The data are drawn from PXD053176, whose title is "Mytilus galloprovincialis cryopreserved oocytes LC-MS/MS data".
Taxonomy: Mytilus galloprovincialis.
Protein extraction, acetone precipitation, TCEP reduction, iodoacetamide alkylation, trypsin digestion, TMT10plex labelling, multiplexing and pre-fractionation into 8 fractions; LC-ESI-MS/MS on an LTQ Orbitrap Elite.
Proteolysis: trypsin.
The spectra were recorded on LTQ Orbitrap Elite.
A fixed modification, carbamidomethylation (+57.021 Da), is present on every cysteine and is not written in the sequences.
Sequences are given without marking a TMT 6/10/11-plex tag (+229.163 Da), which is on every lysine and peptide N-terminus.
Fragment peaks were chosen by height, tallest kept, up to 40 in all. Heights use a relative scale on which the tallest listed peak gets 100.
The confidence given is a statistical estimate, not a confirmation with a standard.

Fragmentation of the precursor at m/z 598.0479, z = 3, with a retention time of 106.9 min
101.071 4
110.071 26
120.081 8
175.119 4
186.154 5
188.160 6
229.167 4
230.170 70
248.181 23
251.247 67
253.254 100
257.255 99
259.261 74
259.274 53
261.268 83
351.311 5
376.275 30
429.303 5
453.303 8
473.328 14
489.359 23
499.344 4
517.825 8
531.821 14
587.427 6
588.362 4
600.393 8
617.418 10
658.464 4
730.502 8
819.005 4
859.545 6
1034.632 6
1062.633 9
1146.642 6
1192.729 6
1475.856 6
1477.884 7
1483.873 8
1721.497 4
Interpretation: KAFQELQIK - secure
Modifications: only the fixed ones
Backbone bonds with an ion: 7 of 8
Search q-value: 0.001
Protein's organism: Mytilus galloprovincialis
Peaks accounted for: 101.071: Q immonium | 120.081: F immonium | 230.170: intact tag | 376.275: y1 | 489.359: y2 | 531.821: b5++ | 587.427: b1 | 588.362: b6++ | 600.393: y3-NH3 | 617.418: y3 | 658.464: b2 | 730.502: y4 | 859.545: y5 | 1034.632: a5 | 1062.633: b5